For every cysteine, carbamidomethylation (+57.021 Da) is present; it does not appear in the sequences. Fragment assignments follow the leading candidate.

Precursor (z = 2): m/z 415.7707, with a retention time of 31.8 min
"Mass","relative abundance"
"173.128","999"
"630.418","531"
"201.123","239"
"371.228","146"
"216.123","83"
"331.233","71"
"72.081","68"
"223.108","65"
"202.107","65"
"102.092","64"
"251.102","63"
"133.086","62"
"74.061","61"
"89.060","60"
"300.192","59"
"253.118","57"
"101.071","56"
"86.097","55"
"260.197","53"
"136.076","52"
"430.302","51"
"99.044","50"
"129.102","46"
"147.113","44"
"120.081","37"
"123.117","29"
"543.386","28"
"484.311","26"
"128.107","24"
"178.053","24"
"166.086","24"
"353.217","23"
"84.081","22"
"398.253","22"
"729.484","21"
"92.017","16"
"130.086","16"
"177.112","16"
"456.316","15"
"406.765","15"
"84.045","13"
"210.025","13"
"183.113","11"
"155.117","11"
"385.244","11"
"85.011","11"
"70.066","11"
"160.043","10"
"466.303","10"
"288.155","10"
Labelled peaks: 147.113 = y1, 260.197 = y2, 331.233 = y3, 430.302 = y4, 543.386 = y5, 630.418 = y6, 729.484 = y7, 201.123 = b2, 288.155 = b3, 129.102 = y1-18, 130.086 = y1-17, 183.113 = b2-18, 74.061 = a1, 173.128 = a2, 406.765 = p-18(2+), 300.192 = int VSL, 371.228 = int SLVA, 72.081 = imm V, 84.081 = imm K-17, 86.097 = imm L/I
Interpretation: TVSLVAIK
Probability: 0.99
Close rivals: none close
Formula: C38H71N9O11 | Precursor error: -0.5 ppm | Share of listed intensity explained: 71% | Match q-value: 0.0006 | Protein: Fibronectin (FN1, P02751) | Organism: Homo sapiens | Measured neutral mass: 829.527 Da

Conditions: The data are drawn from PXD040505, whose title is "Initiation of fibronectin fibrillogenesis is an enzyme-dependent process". Sample species: Homo sapiens. Digest: trypsin. Ion dissociation was performed by HCD.